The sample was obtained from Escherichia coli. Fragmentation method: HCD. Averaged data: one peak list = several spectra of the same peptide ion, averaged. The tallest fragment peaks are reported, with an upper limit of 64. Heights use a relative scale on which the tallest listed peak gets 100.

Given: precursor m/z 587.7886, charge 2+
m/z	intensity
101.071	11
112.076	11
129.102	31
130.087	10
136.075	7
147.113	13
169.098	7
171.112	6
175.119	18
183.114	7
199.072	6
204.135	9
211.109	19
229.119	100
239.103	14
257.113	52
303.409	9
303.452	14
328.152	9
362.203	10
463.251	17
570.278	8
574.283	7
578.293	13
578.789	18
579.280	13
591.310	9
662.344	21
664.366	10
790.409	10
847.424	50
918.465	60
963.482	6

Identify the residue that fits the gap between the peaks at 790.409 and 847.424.
Gap of 57.015 observed, consistent with residue mass 57.021 for glycine (G).

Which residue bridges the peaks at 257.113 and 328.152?
The gap comes to 71.039. The residue that fits is alanine (A), residue mass 71.037.

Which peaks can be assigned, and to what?
y1 +K = 147.113, y2 +G = 204.135, y4 +GT = 362.203, y5 +T = 463.251, y6 +Q = 591.310, y7 +A = 662.344, y8 +Q = 790.409, y9 +G = 847.424, y10 +A = 918.465, b2 +[+42.0106]-DV = 257.113, b3 +A = 328.152, y1-H2O = 129.102, y1-NH3 = 130.087, y6-NH3 = 574.283, b2-H2O = 239.103, a2 = 229.119, p-H2O++ = 578.789, p-NH3++ = 579.280, internal-VA = 171.112, Imm-Q = 101.071

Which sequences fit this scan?
  [+42.0106]-DVAGQAQTGTGK [high]

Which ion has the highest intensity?
The identity of the m/z 229.119 peak is a2: the first 2 residues (DV), charge 1+, minus CO.

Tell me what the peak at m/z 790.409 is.
The peak at m/z 790.409 is y8: the last 8 residues (QAQTGTGK), charge 1+.

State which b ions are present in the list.
b2 and b3.

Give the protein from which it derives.
ATP-dependent RNA helicase RhlB (rhlB, P0A8J8), residues 48 to 59.